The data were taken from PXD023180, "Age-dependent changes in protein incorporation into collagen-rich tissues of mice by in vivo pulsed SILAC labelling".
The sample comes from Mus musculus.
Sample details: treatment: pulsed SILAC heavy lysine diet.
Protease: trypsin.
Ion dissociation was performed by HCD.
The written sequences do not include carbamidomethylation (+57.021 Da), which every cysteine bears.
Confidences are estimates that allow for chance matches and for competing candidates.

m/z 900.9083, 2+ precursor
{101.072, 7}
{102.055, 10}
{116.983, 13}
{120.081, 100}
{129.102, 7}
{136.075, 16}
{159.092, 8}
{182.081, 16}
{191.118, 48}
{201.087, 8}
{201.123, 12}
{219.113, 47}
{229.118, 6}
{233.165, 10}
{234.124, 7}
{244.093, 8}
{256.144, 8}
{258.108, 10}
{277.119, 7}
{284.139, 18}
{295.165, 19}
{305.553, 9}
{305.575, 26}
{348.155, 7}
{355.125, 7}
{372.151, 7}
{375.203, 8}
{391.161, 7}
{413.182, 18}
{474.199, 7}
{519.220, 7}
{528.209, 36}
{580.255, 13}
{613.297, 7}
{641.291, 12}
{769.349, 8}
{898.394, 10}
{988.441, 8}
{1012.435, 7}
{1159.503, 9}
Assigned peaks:
182.081: y1+
295.165: y2+
219.113: b2+
348.155: b3+
988.441: b8+
191.118: a2+
201.123: int. DI-CO
229.118: int. DI
244.093: int. EN
256.144: int. PW-CO
258.108: int. QE
277.119: int. FE
284.139: int. PW
372.151: int. QEN
375.203: int. NFL
391.161: int. ENF
413.182: int. EPW
519.220: int. QENF
528.209: int. PWED
641.291: int. PWEDI
769.349: int. PWEDIQ
101.072: Q immonium
102.055: E immonium
120.081: F immonium
136.075: Y immonium
159.092: W immonium
Proposed peptide: AFEPWEDIQENFLY [moderate]
Neutral mass: 1799.802 Da